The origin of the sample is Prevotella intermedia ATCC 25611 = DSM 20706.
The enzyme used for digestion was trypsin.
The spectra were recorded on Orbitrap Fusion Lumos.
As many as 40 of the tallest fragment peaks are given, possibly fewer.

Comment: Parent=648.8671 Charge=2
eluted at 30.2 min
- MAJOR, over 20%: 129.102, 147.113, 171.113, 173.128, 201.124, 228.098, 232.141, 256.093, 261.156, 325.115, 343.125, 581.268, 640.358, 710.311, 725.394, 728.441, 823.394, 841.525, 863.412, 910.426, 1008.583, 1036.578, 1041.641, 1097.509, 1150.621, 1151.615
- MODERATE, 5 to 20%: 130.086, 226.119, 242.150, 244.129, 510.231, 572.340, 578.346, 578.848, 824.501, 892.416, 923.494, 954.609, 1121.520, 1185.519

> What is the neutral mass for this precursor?
Neutral mass = 2 × (m/z − 1.00728) = 1295.720 Da.

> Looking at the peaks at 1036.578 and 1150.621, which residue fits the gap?
The gap is 114.043, which matches asparagine (N), residue mass 114.043.

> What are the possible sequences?
(+26)-DNSLLRPTINK
How sure: 85%
Competing matches: another sequence or form, probability 15%

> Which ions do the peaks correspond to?
  147.113 y1
  261.156 y2
  572.340 y5
  728.441 y6
  841.525 y7
  954.609 y8
  1041.641 y9
  578.346 y10²⁺
  256.093 b2
  343.125 b3
  725.394 b6
  923.494 b8
  1036.578 b9
  1150.621 b10
  129.102 y1-H2O
  130.086 y1-NH3
  244.129 y2-NH3
  824.501 y7-NH3
  325.115 b3-H2O
  228.098 a2
  1008.583 a9
  640.358 precursor-NH3²⁺
  173.128 internal-SL-CO
  201.124 internal-SL
  578.848 y10²⁺ iso1

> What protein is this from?
Por secretion system protein (CTM58_08000, A0A2M8TVR2), residues 325 to 335 (not unique: other genes encoding it, 12).

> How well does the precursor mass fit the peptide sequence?
m/z (calc) = 648.8672; error = -0.1 ppm.

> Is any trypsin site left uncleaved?
No.